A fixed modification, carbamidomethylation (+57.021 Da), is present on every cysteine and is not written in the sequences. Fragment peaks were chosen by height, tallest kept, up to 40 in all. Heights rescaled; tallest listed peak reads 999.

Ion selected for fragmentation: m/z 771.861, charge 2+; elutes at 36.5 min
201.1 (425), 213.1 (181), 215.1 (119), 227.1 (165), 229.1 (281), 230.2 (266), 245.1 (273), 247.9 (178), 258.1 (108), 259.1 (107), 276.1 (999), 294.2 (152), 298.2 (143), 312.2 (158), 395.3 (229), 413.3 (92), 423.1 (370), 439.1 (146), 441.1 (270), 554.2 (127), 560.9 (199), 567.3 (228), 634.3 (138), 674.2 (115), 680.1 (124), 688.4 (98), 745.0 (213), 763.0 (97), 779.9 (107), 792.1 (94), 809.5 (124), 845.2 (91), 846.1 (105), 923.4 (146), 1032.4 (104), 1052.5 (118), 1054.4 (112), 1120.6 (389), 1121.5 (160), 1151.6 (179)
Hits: {"CDFPDVEIKYEK": 0.99}
Modified residues: only the fixed ones; Molecular formula: C69H103N15O23S; Theoretical neutral mass: 1541.7072 Da; Cleavages seen: 5 of 11; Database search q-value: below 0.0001; Organism: Bacillus subtilis; Residues the ladder does not order: C1-F3, P4-V6, E7-I8, E11-K12
Identified fragments:
* 258.1 = b(2)-H2O
* 276.1 = y(2)
* 395.3 = a(3)
* 423.1 = b(3)
* 439.1 = y(3)
* 560.9 = y(9)^2+
* 567.3 = y(4)
* 634.3 = y(10)^2+ or b(10)^2+
* 763.0 = precursor-H2O^2+
* 809.5 = y(6)
* 845.2 = b(7)-H2O
* 1120.6 = y(9)
* 1121.5 = y(9) iso1

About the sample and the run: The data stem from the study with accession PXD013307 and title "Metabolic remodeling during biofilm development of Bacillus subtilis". Organism of origin: Bacillus subtilis subsp. subtilis NCIB 3610 = ATCC 6051 = DSM 10. Sample details: strain: NCIB 3610; material: pellicle biofilm cells; time: 28 h. Proteins were proteolysed with trypsin. Fragmented by HCD. Expect fragment mass errors of up to 0.5 m/z.